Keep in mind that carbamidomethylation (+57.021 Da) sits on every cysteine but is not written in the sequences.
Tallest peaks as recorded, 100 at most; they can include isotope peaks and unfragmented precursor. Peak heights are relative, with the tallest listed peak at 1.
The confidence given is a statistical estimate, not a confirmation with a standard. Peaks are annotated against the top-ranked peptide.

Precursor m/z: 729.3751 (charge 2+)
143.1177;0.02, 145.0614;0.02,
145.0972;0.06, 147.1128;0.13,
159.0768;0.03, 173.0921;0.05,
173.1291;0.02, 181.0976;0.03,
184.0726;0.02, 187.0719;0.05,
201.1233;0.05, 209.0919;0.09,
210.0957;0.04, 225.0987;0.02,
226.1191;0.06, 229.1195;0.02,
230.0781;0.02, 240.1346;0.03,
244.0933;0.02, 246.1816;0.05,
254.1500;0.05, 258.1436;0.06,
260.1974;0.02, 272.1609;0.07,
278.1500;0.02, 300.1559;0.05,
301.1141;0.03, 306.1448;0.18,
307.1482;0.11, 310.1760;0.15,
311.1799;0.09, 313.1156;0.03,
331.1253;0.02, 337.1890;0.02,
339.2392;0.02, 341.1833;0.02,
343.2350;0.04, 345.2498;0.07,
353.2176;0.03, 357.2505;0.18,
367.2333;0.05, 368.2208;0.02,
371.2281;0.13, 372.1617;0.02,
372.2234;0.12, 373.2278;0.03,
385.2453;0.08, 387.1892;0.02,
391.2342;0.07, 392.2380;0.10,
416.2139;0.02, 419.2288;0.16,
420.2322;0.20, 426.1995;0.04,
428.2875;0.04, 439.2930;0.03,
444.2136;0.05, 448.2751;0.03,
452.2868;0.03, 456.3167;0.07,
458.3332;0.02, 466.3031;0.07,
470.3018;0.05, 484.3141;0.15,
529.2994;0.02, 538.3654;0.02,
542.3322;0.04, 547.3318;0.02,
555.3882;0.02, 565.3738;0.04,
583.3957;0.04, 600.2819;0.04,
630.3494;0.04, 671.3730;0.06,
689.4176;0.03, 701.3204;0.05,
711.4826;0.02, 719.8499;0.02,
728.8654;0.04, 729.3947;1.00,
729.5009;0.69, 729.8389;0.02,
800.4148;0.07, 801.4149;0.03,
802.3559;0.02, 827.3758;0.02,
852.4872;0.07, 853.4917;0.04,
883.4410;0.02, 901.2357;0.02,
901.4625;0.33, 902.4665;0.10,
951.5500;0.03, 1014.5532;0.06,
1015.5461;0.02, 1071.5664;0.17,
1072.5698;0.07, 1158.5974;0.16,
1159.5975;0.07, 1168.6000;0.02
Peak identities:
147.1128,y1+
159.0768,a2+
187.0719,b2+
240.1346,int LSG-H2O
258.1436,int LSG
260.1974,y2+
272.1609,a3+
300.1559,b3+
339.2392,y3-H2O+
357.2505,y3+
371.2281,int LSGI
387.1892,b4+
416.2139,a5+
426.1995,b5-H2O+
428.2875,y4+
444.2136,b5+
542.3322,y5+
671.3730,y6+
800.4148,y7+
801.4149,y7+ M+1
901.4625,y8+
902.4665,y8+ M+1
1014.5532,y9+
1071.5664,y10+
1072.5698,y10+ M+1
1158.5974,y11+
1159.5975,y11+ M+1
Best hit: ADLSGITEENAPLK 0.99
Mods: none | Formula: C62H104N16O24 | Theoretical neutral mass: 1456.7409 Da | Mass error: -3.6 ppm | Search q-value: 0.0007 | Neutral mass: 1456.736 Da | Peptide ends: one end was not made by the enzyme | Order not shown by the fragments: A1-D2

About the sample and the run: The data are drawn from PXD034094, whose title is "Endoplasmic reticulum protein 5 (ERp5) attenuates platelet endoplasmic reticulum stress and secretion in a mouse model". The sample material stems from Mus musculus. Sample conditions: genotype: wild type; material: platelet releasate; treatment: thrombin 0.5 U/ml; time: 5 min; sex: male. The protein sample was treated with trypsin for digestion. Mass spectrometer: Q Exactive HF. Fragmentation method: HCD.